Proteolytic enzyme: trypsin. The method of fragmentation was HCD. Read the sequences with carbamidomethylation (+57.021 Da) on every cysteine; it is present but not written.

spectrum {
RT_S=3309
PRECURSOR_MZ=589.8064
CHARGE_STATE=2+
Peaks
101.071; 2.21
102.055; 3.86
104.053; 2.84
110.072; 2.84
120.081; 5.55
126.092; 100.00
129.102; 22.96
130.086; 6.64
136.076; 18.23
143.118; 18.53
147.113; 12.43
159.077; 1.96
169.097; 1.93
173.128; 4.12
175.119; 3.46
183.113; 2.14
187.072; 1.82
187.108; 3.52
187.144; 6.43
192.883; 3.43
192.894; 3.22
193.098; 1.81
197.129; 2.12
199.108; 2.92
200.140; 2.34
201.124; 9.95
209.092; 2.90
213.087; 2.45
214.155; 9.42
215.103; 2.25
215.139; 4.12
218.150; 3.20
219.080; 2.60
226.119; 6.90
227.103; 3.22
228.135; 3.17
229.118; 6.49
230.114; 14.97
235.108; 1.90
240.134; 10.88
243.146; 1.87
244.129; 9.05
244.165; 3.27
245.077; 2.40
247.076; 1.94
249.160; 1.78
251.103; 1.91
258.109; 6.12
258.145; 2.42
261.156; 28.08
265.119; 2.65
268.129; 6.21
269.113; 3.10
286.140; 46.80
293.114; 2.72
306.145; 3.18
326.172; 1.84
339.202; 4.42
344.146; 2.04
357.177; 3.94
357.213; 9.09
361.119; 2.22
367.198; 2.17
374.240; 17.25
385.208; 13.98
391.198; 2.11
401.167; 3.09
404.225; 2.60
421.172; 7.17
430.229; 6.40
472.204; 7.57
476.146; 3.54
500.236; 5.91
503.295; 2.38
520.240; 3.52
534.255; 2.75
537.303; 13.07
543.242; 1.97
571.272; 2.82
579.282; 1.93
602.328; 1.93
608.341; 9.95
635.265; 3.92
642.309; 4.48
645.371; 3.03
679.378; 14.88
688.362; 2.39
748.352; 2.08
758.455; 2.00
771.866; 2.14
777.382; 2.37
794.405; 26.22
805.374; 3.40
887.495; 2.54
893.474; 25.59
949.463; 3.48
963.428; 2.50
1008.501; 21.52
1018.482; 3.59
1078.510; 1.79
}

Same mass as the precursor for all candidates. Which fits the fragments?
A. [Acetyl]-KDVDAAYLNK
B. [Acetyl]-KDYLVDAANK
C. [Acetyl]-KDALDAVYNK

Option A.

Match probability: 99%
Fragment assignments:
  147.113 y1 +K
  261.156 y2 +N
  374.240 y3 +L
  537.303 y4 +Y
  608.341 y5 +A
  679.378 y6 +A
  794.405 y7 +D
  893.474 y8 +V
  1008.501 y9 +D
  286.140 b2 +[Acetyl]-KD
  385.208 b3 +V
  500.236 b4 +D
  571.272 b5 +A
  642.309 b6 +A
  805.374 b7 +Y
  129.102 y1-H2O
  130.086 y1-NH3
  243.146 y2-H2O
  244.129 y2-NH3
  777.382 y7-NH3
  268.129 b2-H2O
  269.113 b2-NH3
  367.198 b3-H2O
  143.118 a1
  258.145 a2
  357.213 a3
  159.077 int(DA-CO)
  187.072 int(DA)
  187.108 int(DV-CO)
  200.140 int(LN-CO)
  215.103 int(DV)
  228.135 int(LN)
  235.108 int(AY)
  258.109 int(DAA)
  306.145 int(AAY)
  357.177 int(VDAA)
  391.198 int(YLN)
  401.167 int(DVDA)
  421.172 int(DAAY)
  136.076 immonium Y
Probably mixed in: VEDYQLPDAK, 2+, precursor 589.29. Ions: y2 218.150, b2 229.118, b3 344.146, y4 430.229, b5 635.265, b6 748.352, y8 949.463, y9 1078.510